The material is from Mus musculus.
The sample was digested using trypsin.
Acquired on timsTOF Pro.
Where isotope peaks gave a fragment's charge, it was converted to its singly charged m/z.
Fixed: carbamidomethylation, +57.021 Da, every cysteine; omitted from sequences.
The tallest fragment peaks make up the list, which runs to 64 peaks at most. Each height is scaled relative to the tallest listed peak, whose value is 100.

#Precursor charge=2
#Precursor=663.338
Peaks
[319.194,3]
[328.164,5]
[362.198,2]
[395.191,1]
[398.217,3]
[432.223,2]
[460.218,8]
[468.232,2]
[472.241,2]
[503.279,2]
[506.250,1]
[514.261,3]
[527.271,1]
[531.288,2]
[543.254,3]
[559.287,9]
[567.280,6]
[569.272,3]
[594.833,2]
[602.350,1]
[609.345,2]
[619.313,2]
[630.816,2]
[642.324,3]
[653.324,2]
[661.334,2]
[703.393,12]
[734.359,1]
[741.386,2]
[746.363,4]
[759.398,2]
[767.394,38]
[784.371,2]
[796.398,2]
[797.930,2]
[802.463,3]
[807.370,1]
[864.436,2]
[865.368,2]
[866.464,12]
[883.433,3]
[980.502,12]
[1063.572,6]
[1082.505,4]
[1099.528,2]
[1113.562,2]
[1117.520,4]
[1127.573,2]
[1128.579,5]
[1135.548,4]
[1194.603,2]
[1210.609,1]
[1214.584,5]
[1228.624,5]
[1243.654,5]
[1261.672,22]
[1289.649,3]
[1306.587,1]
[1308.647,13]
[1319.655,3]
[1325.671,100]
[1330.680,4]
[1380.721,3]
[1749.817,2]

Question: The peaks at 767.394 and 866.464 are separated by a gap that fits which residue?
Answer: Spacing 99.070 -> valine (V), residue mass 99.068.

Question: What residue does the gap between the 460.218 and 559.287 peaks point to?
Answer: Subtraction gives 99.069, which matches the residue mass of valine (V) (99.068).

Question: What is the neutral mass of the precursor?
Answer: 1324.661 Da, the result of (m/z minus 1.00728) times 2.

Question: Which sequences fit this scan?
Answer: PTFNVTVTM[Oxidation]TAK
Conf.: firm, 99%

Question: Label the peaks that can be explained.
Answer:
1325.67 → parent
767.39 → y7
866.46 → y8
703.39 → y7-CH4SO
980.50 → y9
559.29 → b5
460.22 → b4
567.28 → y5
1063.57 → y10-CH4SO
1228.62 → y11
328.16 → b3-H2O
642.32 → b6-H2O
319.19 → y3
802.46 → y8-CH4SO
432.22 → a4
531.29 → a5
503.28 → y5-CH4SO
741.39 → b7-H2O
759.40 → b7
1127.57 → y10
602.35 → y6-CH4SO
1210.61 → y11-H2O

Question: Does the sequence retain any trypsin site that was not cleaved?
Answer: It has none.